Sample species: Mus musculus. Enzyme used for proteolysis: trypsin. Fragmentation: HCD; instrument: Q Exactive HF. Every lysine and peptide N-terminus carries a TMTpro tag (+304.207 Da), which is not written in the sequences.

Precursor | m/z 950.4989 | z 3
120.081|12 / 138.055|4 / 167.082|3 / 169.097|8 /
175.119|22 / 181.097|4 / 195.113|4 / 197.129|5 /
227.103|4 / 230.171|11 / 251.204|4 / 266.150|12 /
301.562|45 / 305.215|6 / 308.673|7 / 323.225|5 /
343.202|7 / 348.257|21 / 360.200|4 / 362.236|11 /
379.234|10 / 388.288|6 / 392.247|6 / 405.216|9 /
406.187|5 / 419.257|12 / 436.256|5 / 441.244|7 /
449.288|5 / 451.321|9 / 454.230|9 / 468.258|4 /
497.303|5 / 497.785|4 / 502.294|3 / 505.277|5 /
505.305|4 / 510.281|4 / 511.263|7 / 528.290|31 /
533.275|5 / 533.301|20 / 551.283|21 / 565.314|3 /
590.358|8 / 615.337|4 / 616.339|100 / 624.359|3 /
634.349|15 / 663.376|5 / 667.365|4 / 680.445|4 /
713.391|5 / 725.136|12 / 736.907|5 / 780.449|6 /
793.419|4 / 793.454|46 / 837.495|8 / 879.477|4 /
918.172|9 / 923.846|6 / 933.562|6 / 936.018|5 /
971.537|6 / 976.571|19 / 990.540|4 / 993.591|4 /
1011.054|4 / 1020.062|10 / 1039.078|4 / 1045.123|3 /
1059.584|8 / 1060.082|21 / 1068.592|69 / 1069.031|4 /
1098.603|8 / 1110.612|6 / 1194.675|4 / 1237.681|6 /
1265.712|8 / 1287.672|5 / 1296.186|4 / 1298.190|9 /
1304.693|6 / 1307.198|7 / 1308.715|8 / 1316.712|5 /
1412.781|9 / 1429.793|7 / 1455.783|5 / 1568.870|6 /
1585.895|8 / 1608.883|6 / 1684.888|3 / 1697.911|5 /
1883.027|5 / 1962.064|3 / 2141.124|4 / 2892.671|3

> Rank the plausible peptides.
GGNT[+79.9663]PPALGDLFAGGFPVLRPAGQR [near certain]

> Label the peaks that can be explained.
175.119 y1
360.200 y3
528.290 y5
993.591 y9
497.303 y9^2+
663.376 y13^2+
736.907 y14^2+
1585.895 y15
793.454 y15^2+
879.477 y17^2+
936.018 y18^2+
971.537 y19^2+
1020.062 y20^2+
1068.592 y21^2+
362.236 b1
419.257 b2
533.301 b3
511.263 y5-NH3
667.365 y6-NH3
780.449 y7-NH3
976.571 y9-NH3
1237.681 y12-NH3
1308.715 y13-NH3
1455.783 y14-NH3
1568.870 y15-NH3
1011.054 y20-H2O^2+
1059.584 y21-H2O^2+
1060.082 y21-NH3^2+
616.339 b4-H3PO4
713.391 b5-H3PO4
505.305 a3
169.097 internal PA
195.113 internal PP
197.129 internal PV
266.150 internal PPA
379.234 internal PPAL
436.256 internal PPALG
454.230 internal PALGD
551.283 internal PPALGD
120.081 imm(F)
305.215 intact tag

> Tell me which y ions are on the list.
y1, y3, y5, y9, y13, y14, y15, y17, y18, y19, y20 and y21.